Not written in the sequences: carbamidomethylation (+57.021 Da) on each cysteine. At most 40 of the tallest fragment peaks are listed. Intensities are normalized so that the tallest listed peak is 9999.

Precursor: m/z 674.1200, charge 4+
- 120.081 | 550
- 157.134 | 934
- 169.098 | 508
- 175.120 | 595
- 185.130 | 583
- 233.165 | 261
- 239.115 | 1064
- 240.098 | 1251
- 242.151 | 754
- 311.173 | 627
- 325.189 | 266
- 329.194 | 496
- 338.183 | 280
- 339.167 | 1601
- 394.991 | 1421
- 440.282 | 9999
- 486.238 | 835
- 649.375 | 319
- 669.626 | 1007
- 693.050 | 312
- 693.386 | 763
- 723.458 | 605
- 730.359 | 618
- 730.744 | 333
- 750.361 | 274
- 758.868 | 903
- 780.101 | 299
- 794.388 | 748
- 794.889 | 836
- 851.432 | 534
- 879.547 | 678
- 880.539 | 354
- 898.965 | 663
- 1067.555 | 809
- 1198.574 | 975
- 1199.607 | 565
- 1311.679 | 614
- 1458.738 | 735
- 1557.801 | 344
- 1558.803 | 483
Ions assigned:
440.28 y8^2
339.17 b3-NH3
240.10 b2-NH3
239.12 b2-H2O
669.63 parent-H2O^4
157.13 AI-CO internal
486.24 b4-NH3
693.39 y19^3
879.55 y8
898.97 b16-H2O^2
730.36 b6-NH3
175.12 y1
185.13 AI internal
120.08 immonium F
169.10 PA internal
329.19 y3
780.10 y21^3
338.18 b3-H2O
Peptide matches:
* QQVFIMAATN[Deamidated]RPDIIDPAILRPGR, 55%
* something unlisted, 45%

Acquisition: The specimen is from Homo sapiens. Digest: trypsin. Fragmentation used: HCD.